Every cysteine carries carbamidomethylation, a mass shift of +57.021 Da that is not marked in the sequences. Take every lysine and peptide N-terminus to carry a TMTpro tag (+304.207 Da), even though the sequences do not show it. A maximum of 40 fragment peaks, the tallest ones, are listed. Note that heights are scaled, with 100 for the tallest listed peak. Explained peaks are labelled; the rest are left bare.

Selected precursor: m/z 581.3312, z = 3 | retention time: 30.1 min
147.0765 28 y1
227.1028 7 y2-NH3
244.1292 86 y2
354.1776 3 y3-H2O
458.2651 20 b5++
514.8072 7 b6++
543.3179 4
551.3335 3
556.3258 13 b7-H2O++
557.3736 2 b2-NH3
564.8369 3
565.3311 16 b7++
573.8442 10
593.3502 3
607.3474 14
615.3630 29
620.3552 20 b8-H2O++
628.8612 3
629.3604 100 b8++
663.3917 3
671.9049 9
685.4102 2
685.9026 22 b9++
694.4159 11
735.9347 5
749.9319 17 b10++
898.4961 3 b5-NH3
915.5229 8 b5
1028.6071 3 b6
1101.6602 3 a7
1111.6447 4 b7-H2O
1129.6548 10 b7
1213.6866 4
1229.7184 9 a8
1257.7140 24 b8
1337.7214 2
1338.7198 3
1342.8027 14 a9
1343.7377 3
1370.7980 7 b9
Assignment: LRPEDITQIQPQ
Chance of being right: 99%
Calculated monoisotopic mass: 1740.9695 Da; Precursor mass error: +1.3 ppm; Protein: Integrin beta-1 (Itgb1, P09055); Position in protein: 106-117

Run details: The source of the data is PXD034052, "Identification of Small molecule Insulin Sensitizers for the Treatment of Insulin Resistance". Material from Mus musculus was analysed. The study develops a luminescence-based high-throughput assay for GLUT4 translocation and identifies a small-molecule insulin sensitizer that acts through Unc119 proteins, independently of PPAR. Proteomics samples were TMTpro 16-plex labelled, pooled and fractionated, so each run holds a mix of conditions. Sample details: multiplex: pooled TMTpro-16plex channels of mixed experimental conditions. Cleaved with trypsin. Acquisition: HCD on Orbitrap Eclipse.